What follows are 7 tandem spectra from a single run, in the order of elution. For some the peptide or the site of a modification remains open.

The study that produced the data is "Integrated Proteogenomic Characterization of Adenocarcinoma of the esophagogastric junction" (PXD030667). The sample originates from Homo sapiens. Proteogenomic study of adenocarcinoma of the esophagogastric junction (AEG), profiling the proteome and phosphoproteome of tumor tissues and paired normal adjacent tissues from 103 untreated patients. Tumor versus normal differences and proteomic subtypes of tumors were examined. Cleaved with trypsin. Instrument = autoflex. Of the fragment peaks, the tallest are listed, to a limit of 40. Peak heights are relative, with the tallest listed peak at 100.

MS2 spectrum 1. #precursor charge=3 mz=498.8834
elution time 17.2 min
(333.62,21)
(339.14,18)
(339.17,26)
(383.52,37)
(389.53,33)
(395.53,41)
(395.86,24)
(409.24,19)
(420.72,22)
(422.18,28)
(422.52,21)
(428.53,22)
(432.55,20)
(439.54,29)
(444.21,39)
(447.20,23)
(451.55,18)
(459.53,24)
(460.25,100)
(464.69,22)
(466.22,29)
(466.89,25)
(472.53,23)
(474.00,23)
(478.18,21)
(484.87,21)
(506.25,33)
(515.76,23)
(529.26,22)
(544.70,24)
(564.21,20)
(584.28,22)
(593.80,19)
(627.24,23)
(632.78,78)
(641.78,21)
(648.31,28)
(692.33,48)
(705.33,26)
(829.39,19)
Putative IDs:
1. TEHSLHYS(+79.97)PTSR, very strong
Interpreted peaks:
460.25 → y4
632.78 → y10(2+)
692.33 → y6-H3PO4
466.22 → p-H3PO4(3+)
648.31 → y11-H3PO4(2+)
705.33 → b6
627.24 → y5
529.26 → y5-H3PO4
829.39 → y7-H3PO4

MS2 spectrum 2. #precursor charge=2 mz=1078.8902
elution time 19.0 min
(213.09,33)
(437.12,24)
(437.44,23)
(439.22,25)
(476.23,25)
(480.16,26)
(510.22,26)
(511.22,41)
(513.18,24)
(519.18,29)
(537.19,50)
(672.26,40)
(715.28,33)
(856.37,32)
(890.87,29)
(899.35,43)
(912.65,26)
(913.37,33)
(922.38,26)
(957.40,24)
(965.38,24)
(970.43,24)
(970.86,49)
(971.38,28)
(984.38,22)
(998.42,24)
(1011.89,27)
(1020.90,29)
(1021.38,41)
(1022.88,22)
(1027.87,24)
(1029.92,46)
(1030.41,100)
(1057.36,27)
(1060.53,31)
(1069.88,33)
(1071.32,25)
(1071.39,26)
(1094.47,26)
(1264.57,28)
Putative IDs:
1. ESPDGSYTEEQS(+79.97)QESEM(+15.99)K, very weak
2. ESPDGSYTEEQSQES(+79.97)EM(+15.99)K, very weak
3. ESPDGSY(+79.97)TEEQSQESEM(+15.99)K, very weak
The doubt is over which residue is modified.
Interpreted peaks, assuming the first:
1030.41 → p-H3PO4(2+) M+1
970.86 → y16(2+)
1029.92 → p-H3PO4(2+)
1069.88 → p-H2O(2+)
510.22 → y4
965.38 → y17-H3PO4(2+)

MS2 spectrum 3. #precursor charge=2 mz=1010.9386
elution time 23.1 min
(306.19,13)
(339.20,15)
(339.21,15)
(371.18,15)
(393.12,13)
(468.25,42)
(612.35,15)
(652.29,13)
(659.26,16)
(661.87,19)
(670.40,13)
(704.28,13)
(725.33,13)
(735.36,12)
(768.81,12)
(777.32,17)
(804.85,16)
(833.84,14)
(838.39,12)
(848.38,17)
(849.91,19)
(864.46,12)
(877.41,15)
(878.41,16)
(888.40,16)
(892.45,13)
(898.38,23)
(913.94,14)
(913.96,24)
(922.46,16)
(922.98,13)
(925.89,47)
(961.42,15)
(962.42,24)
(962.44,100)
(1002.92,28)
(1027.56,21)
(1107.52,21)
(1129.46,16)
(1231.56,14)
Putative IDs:
1. VAPAEPQEAPDSTAAGGS(+79.97)ASK, very weak
2. VAPAEPQEAPDSTAAGGSAS(+79.97)K, very weak
3. VAPAEPQEAPDS(+79.97)TAAGGSASK, very weak
4. VAPAEPQEAPDST(+79.97)AAGGSASK, very weak
The doubt is over which residue is modified.
Interpreted peaks, assuming the first:
925.89 → y19(2+)
468.25 → b5
898.38 → y10-H2O
777.32 → y16(2+)
339.21 → b4
961.42 → y20(2+)
768.81 → y16-NH3(2+)

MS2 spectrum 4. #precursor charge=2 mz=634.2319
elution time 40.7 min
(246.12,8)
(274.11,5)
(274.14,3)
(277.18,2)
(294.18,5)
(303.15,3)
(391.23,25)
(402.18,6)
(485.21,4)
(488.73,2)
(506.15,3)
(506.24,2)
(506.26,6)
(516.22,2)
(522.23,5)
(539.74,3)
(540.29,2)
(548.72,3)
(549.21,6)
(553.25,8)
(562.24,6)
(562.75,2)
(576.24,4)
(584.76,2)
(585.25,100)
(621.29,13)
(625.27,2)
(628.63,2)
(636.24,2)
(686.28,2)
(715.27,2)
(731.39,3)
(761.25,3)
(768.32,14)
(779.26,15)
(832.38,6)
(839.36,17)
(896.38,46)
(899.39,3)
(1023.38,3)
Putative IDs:
1. GS(+79.97)FGAM(+15.99)DDPFK, very strong
Interpreted peaks:
585.25 → p-H3PO4(2+)
896.38 → y8
391.23 → y3
839.36 → y7
779.26 → b8-H3PO4
768.32 → y6
621.29 → y5
506.26 → y4
832.38 → y8-CH4SO
549.21 → b6-H3PO4
402.18 → b5-H3PO4
294.18 → y2
274.11 → b3-H3PO4
522.23 → y9(2+)
1023.38 → b10-H3PO4

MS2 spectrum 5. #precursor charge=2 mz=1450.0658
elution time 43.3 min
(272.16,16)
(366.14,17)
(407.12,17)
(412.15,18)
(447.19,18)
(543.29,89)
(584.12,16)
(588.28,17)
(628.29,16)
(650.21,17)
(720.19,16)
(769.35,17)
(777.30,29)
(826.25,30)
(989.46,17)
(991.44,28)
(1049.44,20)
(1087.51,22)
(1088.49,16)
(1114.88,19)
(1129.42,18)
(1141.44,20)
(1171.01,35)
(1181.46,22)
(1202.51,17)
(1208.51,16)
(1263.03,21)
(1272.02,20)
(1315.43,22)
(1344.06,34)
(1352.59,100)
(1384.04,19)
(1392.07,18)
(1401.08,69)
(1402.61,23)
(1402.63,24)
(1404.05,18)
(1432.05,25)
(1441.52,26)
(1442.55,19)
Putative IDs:
1. YDS(+79.97)DGEKS(+79.97)DDNLVVDVSNEDPSSPR, weak
Interpreted peaks:
543.29 → y5
1401.08 → p-H3PO4(2+)
777.30 → b7-H3PO4
1441.52 → p-NH3(2+)
1087.51 → y10
769.35 → y7-H2O
1202.51 → y11

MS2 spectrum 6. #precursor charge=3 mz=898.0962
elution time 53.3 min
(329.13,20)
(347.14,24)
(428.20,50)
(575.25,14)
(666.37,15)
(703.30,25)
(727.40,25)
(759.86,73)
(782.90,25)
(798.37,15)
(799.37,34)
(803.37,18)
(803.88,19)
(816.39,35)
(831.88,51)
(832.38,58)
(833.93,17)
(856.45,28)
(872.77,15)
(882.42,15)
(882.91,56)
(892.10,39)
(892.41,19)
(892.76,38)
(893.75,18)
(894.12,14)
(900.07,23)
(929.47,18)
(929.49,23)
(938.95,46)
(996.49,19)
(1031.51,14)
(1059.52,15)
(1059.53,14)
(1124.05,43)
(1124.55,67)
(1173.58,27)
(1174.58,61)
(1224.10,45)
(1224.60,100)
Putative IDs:
1. NMTVEQLLTGSPTS(+79.97)PTVEPEKPTR, moderate
2. NMTVEQLLTGSPTSPT(+79.97)VEPEKPTR, very weak
3. NMTVEQLLTGSPT(+79.97)SPTVEPEKPTR, very weak
The doubt is over which residue is modified.
Interpreted peaks, assuming the first:
1224.60 → y22(2+) M+1
759.86 → y13(2+)
1124.55 → y20(2+) M+1
1174.58 → b11
832.38 → y15(2+) M+1
831.88 → y15(2+)
428.20 → b4-H2O
938.95 → y17(2+)
1224.10 → y22(2+)
1124.05 → y20(2+)
892.10 → p-H2O(3+)
816.39 → b7
799.37 → b7-NH3
856.45 → y7
1173.58 → y21(2+)
782.90 → y15-H3PO4(2+)
727.40 → y6
703.30 → b6
347.14 → b3
329.13 → b3-H2O
892.41 → p-NH3(3+)
929.47 → b8
803.37 → y14(2+)
882.42 → y16(2+)
798.37 → b7-H2O
575.25 → b5
1059.53 → y19(2+)

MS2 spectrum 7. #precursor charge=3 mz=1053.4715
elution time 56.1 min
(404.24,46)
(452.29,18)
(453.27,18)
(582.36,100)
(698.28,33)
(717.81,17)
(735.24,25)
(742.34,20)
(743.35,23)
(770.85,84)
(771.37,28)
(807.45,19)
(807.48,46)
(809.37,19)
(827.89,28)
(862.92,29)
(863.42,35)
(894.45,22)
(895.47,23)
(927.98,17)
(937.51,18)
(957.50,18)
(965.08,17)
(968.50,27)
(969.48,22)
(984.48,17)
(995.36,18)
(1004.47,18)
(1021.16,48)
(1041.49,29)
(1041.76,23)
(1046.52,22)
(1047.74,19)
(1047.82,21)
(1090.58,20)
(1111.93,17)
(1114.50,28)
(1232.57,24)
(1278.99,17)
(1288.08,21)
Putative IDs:
1. LSLTS(+79.97)DPEEGDPLALGPES(+79.97)PGEPQPPQLK, very weak
2. LS(+79.97)LTSDPEEGDPLALGPES(+79.97)PGEPQPPQLK, very weak
3. LSLT(+79.97)SDPEEGDPLALGPES(+79.97)PGEPQPPQLK, very weak
The doubt is over which residue is modified.
Interpreted peaks, assuming the first:
582.36 → y5
770.85 → y14(2+)
404.24 → y7(2+)
807.48 → y7
863.42 → y16(2+) M+1
862.92 → y16(2+)
1047.82 → p-NH3(3+)
1090.58 → y10
742.34 → y13(2+)
452.29 → int. PLALG